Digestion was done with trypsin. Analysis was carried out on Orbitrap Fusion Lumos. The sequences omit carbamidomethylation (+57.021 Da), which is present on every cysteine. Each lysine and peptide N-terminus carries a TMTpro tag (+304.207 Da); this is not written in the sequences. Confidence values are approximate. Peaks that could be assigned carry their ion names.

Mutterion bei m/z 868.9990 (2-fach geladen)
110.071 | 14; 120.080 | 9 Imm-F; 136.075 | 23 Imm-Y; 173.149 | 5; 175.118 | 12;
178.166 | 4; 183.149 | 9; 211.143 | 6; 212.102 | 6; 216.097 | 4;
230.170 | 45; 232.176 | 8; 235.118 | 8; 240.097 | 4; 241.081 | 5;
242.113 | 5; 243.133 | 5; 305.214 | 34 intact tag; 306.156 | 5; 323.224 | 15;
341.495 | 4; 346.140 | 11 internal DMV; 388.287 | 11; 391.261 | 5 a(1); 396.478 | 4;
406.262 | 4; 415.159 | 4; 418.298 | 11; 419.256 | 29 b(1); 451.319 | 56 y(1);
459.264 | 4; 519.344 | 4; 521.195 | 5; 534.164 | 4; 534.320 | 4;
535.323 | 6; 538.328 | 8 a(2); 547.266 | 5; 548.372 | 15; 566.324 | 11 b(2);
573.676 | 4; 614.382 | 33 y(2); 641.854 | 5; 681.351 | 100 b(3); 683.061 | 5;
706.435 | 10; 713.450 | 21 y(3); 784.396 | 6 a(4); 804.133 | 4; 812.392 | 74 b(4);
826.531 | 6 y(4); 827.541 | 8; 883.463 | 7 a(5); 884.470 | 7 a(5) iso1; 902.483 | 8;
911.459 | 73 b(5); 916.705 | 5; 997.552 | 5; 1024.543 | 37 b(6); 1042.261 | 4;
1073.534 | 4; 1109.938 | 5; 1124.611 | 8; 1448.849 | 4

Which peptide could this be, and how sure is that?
{"NFDMVIVYK": 0.99}

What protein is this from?
FACT complex subunit SPT16 (Supt16h, Q920B9), residues 854 to 862; it is shared, with other genes numbering 1.

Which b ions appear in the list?
b1, b2, b3, b4, b5 and b6.

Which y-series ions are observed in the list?
y1, y2, y3 and y4.

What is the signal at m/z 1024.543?
mz=1024.543; ion=b(6); description=the first 6 residues (NFDMVI), charge 1+